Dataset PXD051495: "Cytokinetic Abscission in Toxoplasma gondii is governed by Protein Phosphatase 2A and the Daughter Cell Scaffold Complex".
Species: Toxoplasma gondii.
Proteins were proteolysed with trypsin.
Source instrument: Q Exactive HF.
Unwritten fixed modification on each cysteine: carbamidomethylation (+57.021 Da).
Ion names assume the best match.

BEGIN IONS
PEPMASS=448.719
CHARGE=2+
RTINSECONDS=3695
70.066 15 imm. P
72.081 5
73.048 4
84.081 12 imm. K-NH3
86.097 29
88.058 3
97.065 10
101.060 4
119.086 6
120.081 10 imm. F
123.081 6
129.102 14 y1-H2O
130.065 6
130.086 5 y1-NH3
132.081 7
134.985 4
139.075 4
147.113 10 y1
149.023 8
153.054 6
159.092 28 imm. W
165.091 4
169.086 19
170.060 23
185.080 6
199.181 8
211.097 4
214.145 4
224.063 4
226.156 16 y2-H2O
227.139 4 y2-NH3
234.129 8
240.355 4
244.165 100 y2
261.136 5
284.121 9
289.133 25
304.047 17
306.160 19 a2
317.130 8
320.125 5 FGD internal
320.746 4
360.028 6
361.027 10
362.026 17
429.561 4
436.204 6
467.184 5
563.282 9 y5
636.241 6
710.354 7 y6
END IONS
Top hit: WFFGDPK 98%
Formula: C46H57N9O10
Monoisotopic mass: 895.4228 Da
Explained intensity: 45%
Cleavages seen: 4 of 6
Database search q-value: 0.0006
Source protein: SAG-related sequence SRS29C (SRS29C, A0A125YHM6)
Organism: Toxoplasma gondii
Measured neutral mass: 895.423 Da
Residues the ladder does not order: F3-D5